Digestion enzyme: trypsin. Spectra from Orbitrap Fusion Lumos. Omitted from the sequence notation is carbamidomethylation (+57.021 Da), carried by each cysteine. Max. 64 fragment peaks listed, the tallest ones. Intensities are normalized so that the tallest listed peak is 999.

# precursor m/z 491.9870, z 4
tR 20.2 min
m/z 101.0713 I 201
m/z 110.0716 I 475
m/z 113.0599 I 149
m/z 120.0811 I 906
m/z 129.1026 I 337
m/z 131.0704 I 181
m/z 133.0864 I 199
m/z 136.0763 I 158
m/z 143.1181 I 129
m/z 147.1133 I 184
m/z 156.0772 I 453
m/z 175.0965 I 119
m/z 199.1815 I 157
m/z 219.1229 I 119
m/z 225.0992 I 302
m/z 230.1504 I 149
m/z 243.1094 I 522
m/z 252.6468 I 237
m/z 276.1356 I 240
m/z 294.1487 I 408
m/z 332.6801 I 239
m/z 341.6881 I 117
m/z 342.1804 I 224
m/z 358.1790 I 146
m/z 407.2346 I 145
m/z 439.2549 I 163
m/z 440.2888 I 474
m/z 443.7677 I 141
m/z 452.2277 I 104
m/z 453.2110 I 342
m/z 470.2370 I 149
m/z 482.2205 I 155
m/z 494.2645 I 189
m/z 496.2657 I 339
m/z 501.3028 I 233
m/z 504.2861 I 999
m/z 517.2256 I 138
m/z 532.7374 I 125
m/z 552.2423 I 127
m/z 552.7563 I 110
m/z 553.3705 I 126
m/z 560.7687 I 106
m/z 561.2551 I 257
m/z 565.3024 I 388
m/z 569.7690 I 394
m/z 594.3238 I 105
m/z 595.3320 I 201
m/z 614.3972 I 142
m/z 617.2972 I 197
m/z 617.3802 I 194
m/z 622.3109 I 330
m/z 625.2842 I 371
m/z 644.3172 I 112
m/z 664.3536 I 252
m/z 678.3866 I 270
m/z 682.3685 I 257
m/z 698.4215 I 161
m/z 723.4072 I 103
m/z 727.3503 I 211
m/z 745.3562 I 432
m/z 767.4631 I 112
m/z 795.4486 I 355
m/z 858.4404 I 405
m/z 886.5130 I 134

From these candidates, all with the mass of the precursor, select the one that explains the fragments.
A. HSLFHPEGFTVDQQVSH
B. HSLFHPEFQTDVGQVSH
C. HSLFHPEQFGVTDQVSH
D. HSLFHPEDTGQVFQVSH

HSLFHPEDTGQVFQVSH, listed as D.

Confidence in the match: near certain, 99%
Fragment annotation:
ion	m/z
imm. F	120.0811
y2	243.1094
imm. H	110.0716
y1	156.0772
b11^2	625.2842
y4-NH3	453.2110
b5	622.3109
b2	225.0992
b10^2	561.2551
y3	342.1804
imm. Q	101.0713
b8^2	482.2205
y4	470.2370
y4-H2O	452.2277